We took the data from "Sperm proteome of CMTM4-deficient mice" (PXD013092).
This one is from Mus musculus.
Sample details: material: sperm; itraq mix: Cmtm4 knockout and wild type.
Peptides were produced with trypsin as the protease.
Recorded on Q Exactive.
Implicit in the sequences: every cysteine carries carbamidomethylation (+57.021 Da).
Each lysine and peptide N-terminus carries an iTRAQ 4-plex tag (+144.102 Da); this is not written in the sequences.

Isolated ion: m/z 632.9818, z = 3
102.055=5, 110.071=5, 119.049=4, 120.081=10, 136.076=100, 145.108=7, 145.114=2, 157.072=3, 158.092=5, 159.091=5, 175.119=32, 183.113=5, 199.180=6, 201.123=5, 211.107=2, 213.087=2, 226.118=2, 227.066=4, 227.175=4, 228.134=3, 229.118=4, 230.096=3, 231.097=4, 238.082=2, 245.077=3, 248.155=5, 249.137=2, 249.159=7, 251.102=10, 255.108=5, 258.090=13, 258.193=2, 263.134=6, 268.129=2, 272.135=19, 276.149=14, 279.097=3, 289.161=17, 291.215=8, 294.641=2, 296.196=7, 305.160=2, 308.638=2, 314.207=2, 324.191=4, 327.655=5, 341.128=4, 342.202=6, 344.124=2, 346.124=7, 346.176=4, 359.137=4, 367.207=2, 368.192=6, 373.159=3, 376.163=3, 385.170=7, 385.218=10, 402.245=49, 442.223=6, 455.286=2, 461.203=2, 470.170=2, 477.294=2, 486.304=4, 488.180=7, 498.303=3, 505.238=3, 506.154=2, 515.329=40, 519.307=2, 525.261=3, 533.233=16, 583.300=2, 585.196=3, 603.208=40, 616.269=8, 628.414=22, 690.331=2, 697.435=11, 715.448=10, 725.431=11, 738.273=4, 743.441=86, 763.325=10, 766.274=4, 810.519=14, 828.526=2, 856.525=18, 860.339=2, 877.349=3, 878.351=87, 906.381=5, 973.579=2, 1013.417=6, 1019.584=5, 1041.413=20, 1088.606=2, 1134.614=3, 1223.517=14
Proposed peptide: MPCTEDYLS[Formyl]LILNR
Probability: 90%
Modifications: formylation on S9
Theoretical neutral mass: 1895.9243 Da
Error: -0.4 ppm
Explained intensity: 78%
Bonds covered: 11 of 13
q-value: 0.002
Protein match: Albumin (ALB, P02769)
Residues: 469-482
Organism: Bos taurus
Measured neutral mass: 1895.924 Da
Order taken from the database: P2-C3, T4-E5
Matched peaks:
imm. E: 102.055
imm. Y: 136.076
cleaved tag: 145.108
y1-NH3: 158.092
y1: 175.119
int LI-CO: 199.180
int LS[Formyl]-CO: 201.123
int LS[Formyl]-H2O: 211.107
int TE-H2O: 213.087
int ED-H2O: 227.066
int LI: 227.175
int LN: 228.134
int LS[Formyl]: 229.118
int PC-CO: 230.096
int TE: 231.097
int ED: 245.077
a1: 248.155
int DY-CO: 251.102
int PC: 258.090
y2-NH3: 272.135
b1: 276.149
int DY: 279.097
y2: 289.161
int LS[Formyl]L-H2O: 324.191
int PCT-H2O: 341.128
int LS[Formyl]L: 342.202
int TED: 346.124
int PCT: 359.137
y3-NH3: 385.218
y3: 402.245
int LS[Formyl]LI: 455.286
int PCTE: 488.180
y4-NH3: 498.303
a3: 505.238
int CTED: 506.154
y4: 515.329
b3: 533.233
int PCTED: 603.208
b4-H2O: 616.269
y5: 628.414
y6-H2O: 725.431
y6: 743.441
b5: 763.325
int PCTEDY: 766.274
y7: 856.525
b6-H2O: 860.339
b6: 878.351
a7: 1013.417
y8: 1019.584
b7: 1041.413
y9: 1134.614